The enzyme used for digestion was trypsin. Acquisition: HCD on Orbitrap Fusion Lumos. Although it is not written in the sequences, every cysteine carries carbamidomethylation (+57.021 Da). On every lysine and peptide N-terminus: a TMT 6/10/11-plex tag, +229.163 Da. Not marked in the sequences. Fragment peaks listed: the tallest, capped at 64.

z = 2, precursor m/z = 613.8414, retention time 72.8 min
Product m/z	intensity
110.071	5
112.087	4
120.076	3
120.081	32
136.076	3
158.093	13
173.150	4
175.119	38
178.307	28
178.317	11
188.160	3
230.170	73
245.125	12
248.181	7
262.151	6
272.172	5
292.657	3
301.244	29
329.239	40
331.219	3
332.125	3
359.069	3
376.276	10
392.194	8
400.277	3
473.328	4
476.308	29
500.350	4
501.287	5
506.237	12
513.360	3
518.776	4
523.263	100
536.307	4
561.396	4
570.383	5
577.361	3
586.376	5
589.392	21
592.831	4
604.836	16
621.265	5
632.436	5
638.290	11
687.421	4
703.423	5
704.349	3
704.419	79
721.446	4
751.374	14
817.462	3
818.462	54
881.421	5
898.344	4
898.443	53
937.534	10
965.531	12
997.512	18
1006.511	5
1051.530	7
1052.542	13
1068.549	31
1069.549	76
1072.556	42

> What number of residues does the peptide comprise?
The peptide has 8 residues.

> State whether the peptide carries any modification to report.
None.

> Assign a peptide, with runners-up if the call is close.
VFIDNFSR
Posterior probability: 99%

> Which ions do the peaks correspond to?
175.119: y_1
262.151: y_2
523.263: y_4
638.290: y_5
751.374: y_6
898.443: y_7
329.239: b_1
476.308: b_2
589.392: b_3
704.419: b_4
818.462: b_5
965.531: b_6
158.093: y_1-NH3
245.125: y_2-NH3
392.194: y_3-NH3
506.237: y_4-NH3
621.265: y_5-NH3
881.421: y_7-NH3
301.244: a_1
561.396: a_3
937.534: a_6
604.836: precursor-H2O++
112.087: imm R-NH3
120.081: imm F
230.170: cleaved tag

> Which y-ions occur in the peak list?
y1, y2, y4, y5, y6 and y7.

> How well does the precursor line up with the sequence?
Against the calculated m/z of 613.8402, the error is +2.0 ppm.